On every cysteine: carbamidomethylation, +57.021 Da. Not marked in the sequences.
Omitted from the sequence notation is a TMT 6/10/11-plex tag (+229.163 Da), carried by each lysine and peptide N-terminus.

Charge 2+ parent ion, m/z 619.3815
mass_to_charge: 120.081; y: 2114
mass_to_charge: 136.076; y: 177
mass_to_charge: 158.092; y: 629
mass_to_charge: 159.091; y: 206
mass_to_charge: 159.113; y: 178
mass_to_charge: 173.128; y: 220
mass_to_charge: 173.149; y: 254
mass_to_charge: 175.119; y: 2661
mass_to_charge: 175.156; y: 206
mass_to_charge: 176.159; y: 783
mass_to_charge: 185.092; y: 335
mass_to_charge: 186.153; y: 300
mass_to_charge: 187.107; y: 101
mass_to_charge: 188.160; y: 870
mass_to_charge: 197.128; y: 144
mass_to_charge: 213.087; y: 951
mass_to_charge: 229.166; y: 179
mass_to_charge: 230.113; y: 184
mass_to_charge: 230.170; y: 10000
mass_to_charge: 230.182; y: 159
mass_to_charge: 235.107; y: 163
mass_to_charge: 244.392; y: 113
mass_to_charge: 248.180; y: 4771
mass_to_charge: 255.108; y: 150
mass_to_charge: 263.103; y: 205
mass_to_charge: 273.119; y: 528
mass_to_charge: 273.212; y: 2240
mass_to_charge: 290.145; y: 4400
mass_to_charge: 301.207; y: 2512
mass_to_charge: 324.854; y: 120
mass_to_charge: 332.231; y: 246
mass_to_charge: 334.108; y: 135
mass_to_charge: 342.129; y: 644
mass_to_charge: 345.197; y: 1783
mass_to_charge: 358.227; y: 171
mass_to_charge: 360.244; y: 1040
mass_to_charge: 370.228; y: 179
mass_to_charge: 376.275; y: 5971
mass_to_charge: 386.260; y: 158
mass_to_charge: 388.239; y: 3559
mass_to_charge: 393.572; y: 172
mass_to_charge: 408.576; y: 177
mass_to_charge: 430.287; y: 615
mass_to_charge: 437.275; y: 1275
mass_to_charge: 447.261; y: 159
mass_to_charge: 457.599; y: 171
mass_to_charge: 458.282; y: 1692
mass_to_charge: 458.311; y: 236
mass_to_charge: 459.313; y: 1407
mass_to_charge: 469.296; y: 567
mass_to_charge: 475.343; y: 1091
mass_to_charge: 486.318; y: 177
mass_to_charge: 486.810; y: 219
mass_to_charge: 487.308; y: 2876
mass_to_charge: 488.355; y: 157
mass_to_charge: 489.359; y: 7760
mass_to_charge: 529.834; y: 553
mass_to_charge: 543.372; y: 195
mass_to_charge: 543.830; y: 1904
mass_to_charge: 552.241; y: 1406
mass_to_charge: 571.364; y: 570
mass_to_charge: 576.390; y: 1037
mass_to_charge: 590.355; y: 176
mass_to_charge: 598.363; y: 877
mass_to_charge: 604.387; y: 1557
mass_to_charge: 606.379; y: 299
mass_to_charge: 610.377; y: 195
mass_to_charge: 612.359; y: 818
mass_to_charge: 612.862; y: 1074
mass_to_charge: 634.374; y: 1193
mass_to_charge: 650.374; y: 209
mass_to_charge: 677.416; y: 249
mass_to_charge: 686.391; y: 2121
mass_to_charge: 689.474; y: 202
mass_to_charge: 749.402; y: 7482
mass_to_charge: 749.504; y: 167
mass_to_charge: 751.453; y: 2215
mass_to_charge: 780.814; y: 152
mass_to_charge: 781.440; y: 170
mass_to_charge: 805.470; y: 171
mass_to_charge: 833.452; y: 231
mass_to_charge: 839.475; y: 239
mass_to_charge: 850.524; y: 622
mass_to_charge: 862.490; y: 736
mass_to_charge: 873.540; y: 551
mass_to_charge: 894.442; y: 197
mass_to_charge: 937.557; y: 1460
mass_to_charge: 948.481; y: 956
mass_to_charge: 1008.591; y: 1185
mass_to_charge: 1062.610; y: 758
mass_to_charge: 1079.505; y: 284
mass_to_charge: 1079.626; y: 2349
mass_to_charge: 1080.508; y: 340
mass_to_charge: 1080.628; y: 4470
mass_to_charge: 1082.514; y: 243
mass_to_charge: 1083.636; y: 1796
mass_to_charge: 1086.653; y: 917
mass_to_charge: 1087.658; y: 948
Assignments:
y_1+ +K: 376.275
y_2+ +L: 489.359
y_3+ +D: 604.387
y_4+ +F: 751.453
y_5+ +V: 850.524
y_6+ +S: 937.557
b_1+ +A: 301.207
b_2+ +S: 388.239
b_3+ +V: 487.308
b_4+ +F: 634.374
b_5+ +D: 749.402
b_6+ +L: 862.490
b_2-H2O+: 370.228
b_3-H2O+: 469.296
a_1+: 273.212
a_2+: 360.244
a_3+: 459.313
a_4+: 606.379
parent-H2O++: 610.377
internal SV-CO: 159.113
internal SV: 187.107
internal FD-CO: 235.107
internal FD: 263.103
immonium F: 120.081
whole tag: 230.170
Peptide call: ASVFDLK (prob. 99%)
Modified residues: only the fixed ones | Matched intensity: 51% | Bond coverage: 6 of 6 | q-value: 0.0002 | Protein match: Solute carrier family 67 member A1 (SLC67A1, Q96BI1) | Location: 223-229 | Precursor neutral mass: 1236.748 Da | Order not fixed by the main ion series: none

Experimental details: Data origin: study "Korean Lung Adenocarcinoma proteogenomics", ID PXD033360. Sample source (organism): Homo sapiens. Sample conditions: material: lung tissue; clinical group: never-smoker lung adenocarcinoma without EGFR or ALK alteration; extract: tryptic peptides, high-pH reversed-phase fraction, global proteome; fraction: 16. Protein digestion was performed with trypsin. MS2 spectra: HCD, acquired on Q Exactive.